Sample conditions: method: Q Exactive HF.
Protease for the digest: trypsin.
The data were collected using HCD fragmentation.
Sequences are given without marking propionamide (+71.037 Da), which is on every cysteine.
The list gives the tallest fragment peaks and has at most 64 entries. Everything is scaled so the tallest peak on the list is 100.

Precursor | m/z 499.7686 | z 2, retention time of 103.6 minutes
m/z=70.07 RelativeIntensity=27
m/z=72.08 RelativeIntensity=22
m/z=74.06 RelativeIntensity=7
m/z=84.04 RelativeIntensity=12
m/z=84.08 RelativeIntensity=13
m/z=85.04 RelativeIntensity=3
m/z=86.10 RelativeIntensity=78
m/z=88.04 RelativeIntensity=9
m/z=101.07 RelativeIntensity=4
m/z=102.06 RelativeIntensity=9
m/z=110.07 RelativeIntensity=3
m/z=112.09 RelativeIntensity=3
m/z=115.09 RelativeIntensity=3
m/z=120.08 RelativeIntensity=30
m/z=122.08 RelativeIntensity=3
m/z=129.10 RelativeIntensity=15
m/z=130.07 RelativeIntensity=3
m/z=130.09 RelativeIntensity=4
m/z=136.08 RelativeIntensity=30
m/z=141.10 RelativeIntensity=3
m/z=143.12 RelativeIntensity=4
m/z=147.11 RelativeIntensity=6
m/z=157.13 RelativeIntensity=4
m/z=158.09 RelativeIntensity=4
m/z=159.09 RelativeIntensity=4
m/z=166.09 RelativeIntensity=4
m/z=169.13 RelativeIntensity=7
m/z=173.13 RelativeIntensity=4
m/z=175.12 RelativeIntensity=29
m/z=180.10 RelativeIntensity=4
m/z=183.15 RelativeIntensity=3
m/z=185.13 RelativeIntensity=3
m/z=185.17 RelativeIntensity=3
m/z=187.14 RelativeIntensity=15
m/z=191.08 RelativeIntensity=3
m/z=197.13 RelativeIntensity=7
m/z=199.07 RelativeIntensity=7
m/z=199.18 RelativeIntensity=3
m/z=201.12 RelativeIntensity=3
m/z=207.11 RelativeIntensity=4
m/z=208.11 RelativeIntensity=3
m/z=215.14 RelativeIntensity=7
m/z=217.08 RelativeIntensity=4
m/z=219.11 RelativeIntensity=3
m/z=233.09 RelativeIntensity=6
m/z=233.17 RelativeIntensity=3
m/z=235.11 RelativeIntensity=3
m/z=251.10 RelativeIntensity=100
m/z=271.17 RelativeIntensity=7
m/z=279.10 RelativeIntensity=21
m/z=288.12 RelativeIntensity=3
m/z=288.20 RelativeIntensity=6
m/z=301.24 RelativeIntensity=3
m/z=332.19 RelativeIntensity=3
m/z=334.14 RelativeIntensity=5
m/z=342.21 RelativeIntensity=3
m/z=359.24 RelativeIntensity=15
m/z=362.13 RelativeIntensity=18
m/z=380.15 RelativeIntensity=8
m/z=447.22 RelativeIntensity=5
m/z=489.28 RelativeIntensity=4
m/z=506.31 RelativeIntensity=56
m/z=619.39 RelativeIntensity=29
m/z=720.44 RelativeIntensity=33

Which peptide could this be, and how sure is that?
* DYTLFALR [confident, 99%]

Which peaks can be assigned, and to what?
74.06 imm T, 86.10 imm L/I, 88.04 a1, 112.09 imm R-NH3, 120.08 imm F, 136.08 imm Y, 157.13 int. AL-CO, 158.09 y1-NH3, 175.12 y1, 185.13 int. AL, 187.14 int. TL-CO, 197.13 int. TL-H2O, 215.14 int. TL, 219.11 int. FA, 251.10 a2, 271.17 y2-NH3, 279.10 b2, 288.20 y2, 332.19 int. LFA, 342.21 y3-NH3, 359.24 y3, 362.13 b3-H2O, 380.15 b3, 489.28 y4-NH3, 506.31 y4, 619.39 y5, 720.44 y6

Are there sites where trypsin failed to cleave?
No missed sites.

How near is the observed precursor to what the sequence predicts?
Referenced to the computed m/z of 499.7689, the error is -0.6 ppm.

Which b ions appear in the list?
b2 and b3.

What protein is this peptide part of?
Large ribosomal subunit protein bL27c (rpl27, G9FIE0, Phaeocystis antarctica), residues 56 to 63.